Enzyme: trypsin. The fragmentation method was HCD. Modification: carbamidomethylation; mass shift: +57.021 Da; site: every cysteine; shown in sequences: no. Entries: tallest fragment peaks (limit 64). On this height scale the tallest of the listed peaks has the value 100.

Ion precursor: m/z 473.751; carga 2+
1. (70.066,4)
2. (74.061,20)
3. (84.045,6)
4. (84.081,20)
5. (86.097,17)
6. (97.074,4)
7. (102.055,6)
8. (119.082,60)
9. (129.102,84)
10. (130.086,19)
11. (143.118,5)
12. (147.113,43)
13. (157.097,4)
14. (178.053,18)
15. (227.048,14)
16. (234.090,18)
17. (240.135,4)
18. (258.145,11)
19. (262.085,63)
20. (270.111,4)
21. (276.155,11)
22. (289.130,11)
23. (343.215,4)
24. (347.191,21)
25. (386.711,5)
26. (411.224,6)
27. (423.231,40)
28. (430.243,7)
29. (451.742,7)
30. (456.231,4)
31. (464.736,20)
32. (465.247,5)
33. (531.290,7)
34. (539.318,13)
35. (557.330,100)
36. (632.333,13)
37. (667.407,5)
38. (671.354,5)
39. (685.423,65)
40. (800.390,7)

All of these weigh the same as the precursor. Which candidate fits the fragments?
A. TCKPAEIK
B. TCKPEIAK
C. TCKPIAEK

(C)

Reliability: highly likely, 90%
Matched peaks: immonium P at 70.07, a1 at 74.06, immonium E-H2O at 84.05, immonium K-NH3 at 84.08, immonium L/I at 86.10, immonium E at 102.06, y1-H2O at 129.10, y1-NH3 at 130.09, y1 at 147.11, a2 at 234.09, y2-H2O at 258.15, b2 at 262.09, y2 at 276.16, internal-CK at 289.13, y6++ at 343.22, y3 at 347.19, internal-PIAE at 411.22, y7++ at 423.23, y5-H2O at 539.32, y5 at 557.33, y6-H2O at 667.41, b6 at 671.35, y6 at 685.42, b7 at 800.39